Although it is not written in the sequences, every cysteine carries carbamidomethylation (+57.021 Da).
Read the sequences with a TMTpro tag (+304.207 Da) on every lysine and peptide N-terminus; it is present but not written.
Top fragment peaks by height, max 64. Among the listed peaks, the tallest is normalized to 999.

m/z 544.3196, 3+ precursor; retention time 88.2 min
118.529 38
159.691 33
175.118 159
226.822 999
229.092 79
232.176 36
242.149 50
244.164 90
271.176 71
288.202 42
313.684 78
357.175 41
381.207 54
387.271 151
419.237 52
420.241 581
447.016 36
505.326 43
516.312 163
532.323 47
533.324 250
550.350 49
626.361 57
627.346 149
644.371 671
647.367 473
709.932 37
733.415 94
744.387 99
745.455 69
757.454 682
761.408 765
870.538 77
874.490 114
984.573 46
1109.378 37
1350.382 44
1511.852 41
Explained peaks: 175.118 is y1 +R, 288.202 is y2 +I, 387.271 is y3 +V, 516.312 is y4 +E, 644.371 is y5 +Q, 757.454 is y6 +L, 870.538 is y7 +L, 984.573 is y8 +N, 420.241 is b1 +D, 533.324 is b2 +I, 647.367 is b3 +N, 761.408 is b4 +N, 874.490 is b5 +L, 271.176 is y2-NH3, 626.361 is y5-H2O, 627.346 is y5-NH3, 313.684 is y5-H2O(2+), 744.387 is b4-NH3, 505.326 is a2, 733.415 is a4, 229.092 is internal NN, 242.149 is internal LQ, 357.175 is internal QEV
Possible identities: {"DINNLLQEVIR": "99%"}
Modifications: only the fixed ones; Elemental formula: C65[13C]7H124N18[15N]2O22; Mass error: -0.3 ppm; Intensity explained: 75%; Backbone bonds with an ion: 10 of 10; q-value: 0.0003; Source protein: histidine kinase (Bd3359, Q6MI20); Position in protein: 474-484; Order taken from the database: none

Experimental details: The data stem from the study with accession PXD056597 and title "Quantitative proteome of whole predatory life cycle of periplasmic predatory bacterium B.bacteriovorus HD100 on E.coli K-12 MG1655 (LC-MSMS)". Sampled organism(s): Bdellovibrio bacteriovorus HD100. Sample details: strain: HD100 and K-12 MG1655; material: cell pellet; genotype: wild type; medium: Ca/HEPES buffer. The protease here was trypsin. Acquisition instrument: Orbitrap Fusion Lumos.